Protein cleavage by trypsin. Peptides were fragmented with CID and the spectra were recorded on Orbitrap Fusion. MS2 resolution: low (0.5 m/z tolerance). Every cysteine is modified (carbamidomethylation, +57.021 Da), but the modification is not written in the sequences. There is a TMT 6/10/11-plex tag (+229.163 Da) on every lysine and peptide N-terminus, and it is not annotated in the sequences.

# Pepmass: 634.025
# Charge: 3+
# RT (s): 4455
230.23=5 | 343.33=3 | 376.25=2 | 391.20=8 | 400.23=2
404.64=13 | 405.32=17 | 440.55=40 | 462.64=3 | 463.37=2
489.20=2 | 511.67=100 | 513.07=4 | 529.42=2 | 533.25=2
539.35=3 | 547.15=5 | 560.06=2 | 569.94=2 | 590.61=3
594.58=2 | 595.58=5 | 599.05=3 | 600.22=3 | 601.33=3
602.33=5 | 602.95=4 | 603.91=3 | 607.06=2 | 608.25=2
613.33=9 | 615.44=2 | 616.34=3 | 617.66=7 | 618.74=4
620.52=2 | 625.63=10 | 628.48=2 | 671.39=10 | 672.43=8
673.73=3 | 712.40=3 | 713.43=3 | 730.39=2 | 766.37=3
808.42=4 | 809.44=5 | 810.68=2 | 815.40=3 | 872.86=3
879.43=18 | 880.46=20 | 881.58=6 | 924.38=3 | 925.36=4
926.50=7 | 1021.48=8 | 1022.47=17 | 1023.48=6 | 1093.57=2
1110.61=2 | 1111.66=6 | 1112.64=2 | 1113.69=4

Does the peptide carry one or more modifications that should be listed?
No, none.

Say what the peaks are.
| m/z | ion |
|---|---|
| 400.23 | y(3) |
| 712.40 | y(6) |
| 924.38 | y(8) |
| 1021.48 | y(9) |
| 511.67 | y(9)++ |
| 615.44 | y(11)++ |
| 343.33 | b(1) |
| 529.42 | b(3) |
| 600.22 | b(4) |
| 671.39 | b(5) |
| 808.42 | b(6) |
| 879.43 | b(7) |
| 440.55 | b(7)++ |
| 809.44 | y(7)-H2O |
| 404.64 | b(6)++ or y(11)-H2O+++ |

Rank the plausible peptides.
#1 LSVAAHAPPDIAQQPR	very strong